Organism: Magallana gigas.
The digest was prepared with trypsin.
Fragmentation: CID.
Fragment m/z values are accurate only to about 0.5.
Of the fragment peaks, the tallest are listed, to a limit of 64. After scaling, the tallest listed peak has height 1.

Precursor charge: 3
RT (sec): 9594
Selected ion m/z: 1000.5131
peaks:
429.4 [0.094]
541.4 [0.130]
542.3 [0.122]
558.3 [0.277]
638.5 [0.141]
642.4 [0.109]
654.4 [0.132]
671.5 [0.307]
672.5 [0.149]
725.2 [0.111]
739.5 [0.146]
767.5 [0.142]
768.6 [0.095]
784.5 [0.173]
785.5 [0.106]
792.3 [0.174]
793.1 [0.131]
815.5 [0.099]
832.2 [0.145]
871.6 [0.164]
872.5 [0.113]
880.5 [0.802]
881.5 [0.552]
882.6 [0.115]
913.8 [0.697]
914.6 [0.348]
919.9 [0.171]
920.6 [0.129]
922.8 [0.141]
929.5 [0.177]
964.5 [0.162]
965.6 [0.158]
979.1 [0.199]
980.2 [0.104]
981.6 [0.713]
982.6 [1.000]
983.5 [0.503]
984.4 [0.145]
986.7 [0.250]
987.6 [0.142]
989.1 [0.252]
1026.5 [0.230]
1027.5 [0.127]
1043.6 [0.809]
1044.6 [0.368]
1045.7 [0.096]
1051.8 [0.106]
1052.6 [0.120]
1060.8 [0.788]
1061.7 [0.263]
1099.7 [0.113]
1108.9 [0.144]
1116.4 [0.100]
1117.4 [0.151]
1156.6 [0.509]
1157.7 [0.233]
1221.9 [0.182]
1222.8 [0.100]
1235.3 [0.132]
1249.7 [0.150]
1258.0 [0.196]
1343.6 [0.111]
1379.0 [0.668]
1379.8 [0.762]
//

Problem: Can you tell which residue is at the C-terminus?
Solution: Lysine, K.

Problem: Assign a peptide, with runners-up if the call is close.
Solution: LEPGQEIITPEQIMTYLGDSILENAPK (99%)

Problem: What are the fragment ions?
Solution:
429.4  y4
558.3  y5
654.4  b6 or y6-NH3
671.5  y6
672.5  y6+i
725.2  b13^2
739.5  a7
784.5  y7
785.5  y7+i
871.6  y8
872.5  y8+i
880.5  b8
881.5  b8+i
913.8  b16-H2O^2
922.8  b16^2
964.5  b9-NH3
979.1  b17^2
981.6  b9
1026.5  y10-NH3
1027.5  y10-NH3+i
1043.6  y10
1044.6  y10+i
1060.8  y19^2
1099.7  b20-H2O^2
1117.4  y20^2
1156.6  y11
1157.7  y11+i
1221.9  b22^2
1379.0  b25^2 or y25^2

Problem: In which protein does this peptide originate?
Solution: Ubiquitin carboxyl-terminal hydrolase (CGI_10018382, K1R2Y0), residues 207 to 233; it is shared, with other genes numbering 2.

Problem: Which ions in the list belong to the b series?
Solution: b8, b9, b13, b16, b17 and b22.